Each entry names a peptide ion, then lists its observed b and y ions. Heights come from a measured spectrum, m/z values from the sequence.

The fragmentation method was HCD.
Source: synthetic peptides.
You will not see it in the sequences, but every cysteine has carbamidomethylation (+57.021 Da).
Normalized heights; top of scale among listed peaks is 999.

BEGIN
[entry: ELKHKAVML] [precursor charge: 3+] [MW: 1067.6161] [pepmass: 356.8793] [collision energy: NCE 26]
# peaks
132.102 (999) <y1> | 263.142 (64) <y2> | 403.748 (172) <b7^2> | 413.752 (190) <y7^2> | 469.268 (301) <b8^2> | 561.343 (34) <y5> | 707.420 (51) <b6> | 806.488 (52) <b7>
END

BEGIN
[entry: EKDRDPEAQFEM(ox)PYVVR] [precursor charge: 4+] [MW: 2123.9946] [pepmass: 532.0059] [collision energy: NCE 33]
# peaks
175.119 (139) <y1> | 258.145 (14) <b2> | 274.187 (74) <y2> | 317.190 (183) <y5^2> | 322.654 (33) <b5^2> | 371.180 (6) <b6^2> | 373.256 (269) <y3> | 390.707 (35) <y6^2>
435.701 (12) <b7^2> | 471.220 (64) <b8^2> | 498.217 (29) <b12^3> | 529.273 (12) <b4> | 535.249 (254) <b9^2> | 536.319 (159) <y4> | 608.783 (222) <b10^2> | 628.311 (10) <y10^2>
633.372 (999) <y5> | 644.300 (132) <b5> | 673.305 (171) <b11^2> | 741.353 (14) <b6> | 741.358 (14) <y12^2> | 746.822 (51) <b12^2> | 780.407 (41) <y6> | 870.395 (27) <b7>
909.450 (7) <y7> | 941.432 (28) <b8> | 1069.491 (43) <b9>
END

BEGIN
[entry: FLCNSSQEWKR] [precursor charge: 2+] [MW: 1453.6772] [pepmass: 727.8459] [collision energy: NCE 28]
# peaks
175.119 (199) <y1> | 261.160 (239) <b2> | 303.214 (140) <y2> | 421.190 (189) <b3> | 489.293 (155) <y3> | 597.770 (999) <y9^2> | 618.336 (116) <y4> | 654.312 (256) <y10^2>
746.394 (53) <y5> | 833.426 (184) <y6> | 920.458 (256) <y7> | 1034.501 (371) <y8> | 1194.532 (501) <y9>
END

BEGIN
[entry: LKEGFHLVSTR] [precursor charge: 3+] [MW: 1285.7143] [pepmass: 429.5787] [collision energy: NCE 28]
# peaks
175.119 (135) <y1> | 242.186 (66) <b2> | 356.709 (175) <y6^2> | 363.199 (219) <y3> | 413.235 (44) <b7^2> | 458.754 (192) <y8^2> | 462.267 (345) <y4> | 523.275 (999) <y9^2>
575.351 (308) <y5> | 587.322 (620) <y10^2> | 712.410 (232) <y6>
END